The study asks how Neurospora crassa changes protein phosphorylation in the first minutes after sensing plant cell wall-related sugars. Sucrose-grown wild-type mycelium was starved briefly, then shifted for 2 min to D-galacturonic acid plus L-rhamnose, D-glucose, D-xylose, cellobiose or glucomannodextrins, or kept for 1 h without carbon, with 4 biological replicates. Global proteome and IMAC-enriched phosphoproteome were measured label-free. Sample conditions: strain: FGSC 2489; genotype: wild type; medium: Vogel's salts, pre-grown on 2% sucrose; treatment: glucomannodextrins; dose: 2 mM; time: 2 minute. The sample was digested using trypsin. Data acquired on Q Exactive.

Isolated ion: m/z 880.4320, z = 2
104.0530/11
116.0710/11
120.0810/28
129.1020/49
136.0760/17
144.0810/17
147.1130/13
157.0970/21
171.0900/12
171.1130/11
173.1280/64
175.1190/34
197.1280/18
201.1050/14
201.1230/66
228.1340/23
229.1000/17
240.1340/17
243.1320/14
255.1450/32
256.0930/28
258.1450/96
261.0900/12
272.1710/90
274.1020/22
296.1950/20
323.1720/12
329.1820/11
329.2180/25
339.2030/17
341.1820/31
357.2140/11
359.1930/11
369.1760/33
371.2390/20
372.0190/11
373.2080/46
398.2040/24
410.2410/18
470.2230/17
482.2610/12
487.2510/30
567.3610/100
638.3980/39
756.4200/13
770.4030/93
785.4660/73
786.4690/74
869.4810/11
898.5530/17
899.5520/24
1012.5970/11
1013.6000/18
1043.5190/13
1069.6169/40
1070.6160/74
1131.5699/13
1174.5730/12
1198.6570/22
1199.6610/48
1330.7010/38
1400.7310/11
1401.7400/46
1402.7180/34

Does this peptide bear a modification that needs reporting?
No modification to report.

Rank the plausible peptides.
EGSLLEDFVPSVNPEK 0.90

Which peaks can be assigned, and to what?
120.0810 immonium F; 129.1020 y1-H2O; 147.1130 y1; 256.0930 b3-H2O; 258.1450 y2-H2O; 274.1020 b3; 369.1760 b4-H2O; 373.2080 y3; 398.2040 int. PSVN; 470.2230 y4-NH3; 482.2610 b5-H2O; 487.2510 y4; 770.4030 y7; 869.4810 y8; 1131.5699 y10; 1174.5730 b11

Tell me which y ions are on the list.
y1, y3, y4, y7, y8 and y10.

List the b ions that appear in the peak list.
b3 and b11.

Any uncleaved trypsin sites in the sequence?
There are none.

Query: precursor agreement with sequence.
Since the calculated m/z is 880.4411, the error works out to -10.3 ppm.